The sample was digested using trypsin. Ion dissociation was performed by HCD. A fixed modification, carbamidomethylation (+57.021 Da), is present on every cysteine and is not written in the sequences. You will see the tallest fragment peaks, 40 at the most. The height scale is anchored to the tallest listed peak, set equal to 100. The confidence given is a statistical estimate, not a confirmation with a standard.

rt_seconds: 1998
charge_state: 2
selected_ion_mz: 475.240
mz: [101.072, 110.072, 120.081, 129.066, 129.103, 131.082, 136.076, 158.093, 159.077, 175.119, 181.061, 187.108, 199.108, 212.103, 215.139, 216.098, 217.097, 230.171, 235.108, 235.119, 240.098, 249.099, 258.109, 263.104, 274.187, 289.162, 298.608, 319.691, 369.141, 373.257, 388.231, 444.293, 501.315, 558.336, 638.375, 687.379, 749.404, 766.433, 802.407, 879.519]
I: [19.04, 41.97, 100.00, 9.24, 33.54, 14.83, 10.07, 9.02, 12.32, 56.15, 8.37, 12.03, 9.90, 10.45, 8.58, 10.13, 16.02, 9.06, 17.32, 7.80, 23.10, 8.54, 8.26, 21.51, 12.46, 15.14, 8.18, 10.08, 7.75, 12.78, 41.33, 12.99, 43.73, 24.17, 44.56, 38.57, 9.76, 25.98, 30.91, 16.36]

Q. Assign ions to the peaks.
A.
ion	m/z
y1	175.119
y2	274.187
y3	373.257
y4	444.293
y5	558.336
y6	687.379
y7	802.407
b2	263.104
y1-NH3	158.093
a2	235.108
imm. F	120.081

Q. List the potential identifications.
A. FDENAVVR - 99%
Probably mixed in: ASQQEIQHIVNR (3+, m/z 474.92): b2 159.077, y2 289.162, y3 388.231, y4 501.315, y5 638.375, y6 766.433, y7 879.519